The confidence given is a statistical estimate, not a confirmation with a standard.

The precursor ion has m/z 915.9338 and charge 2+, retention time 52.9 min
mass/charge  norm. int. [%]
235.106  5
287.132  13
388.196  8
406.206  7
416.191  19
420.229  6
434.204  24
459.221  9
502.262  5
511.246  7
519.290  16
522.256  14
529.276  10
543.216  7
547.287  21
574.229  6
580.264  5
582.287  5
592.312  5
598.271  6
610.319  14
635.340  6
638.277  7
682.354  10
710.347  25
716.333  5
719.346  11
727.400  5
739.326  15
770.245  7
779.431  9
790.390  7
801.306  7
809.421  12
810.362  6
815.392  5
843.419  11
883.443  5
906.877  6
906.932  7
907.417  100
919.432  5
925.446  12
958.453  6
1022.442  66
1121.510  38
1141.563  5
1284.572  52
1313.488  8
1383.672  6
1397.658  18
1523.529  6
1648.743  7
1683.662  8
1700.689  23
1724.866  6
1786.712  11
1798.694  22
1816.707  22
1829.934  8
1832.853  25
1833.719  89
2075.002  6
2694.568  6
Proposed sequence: AQSFIYVDPATM[+15.9949]EQSK
ID confidence: 99%
Modifications: oxidation on M12; Precursor mass error: +1.4 ppm; Intensity explained: 52%; Measured neutral mass: 1829.853 Da
Peak annotations:
- 235.11: int SF
- 287.13: b3
- 406.21: a4
- 416.19: b4-H2O
- 434.20: b4
- 519.29: a5
- 529.28: b5-H2O
- 547.29: b5
- 638.28: y5
- 682.35: a6
- 710.35: b6
- 739.33: y6
- 809.42: b7
- 810.36: y7
- 843.42: y8-CH4SO
- 906.93: parent-H2O++
- 907.42: y8
- 1022.44: y9
- 1121.51: y10
- 1284.57: y11
- 1397.66: y12

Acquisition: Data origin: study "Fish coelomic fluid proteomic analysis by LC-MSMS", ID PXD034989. The proteins were cleaved with trypsin. Note that the instrument was timsTOF Pro.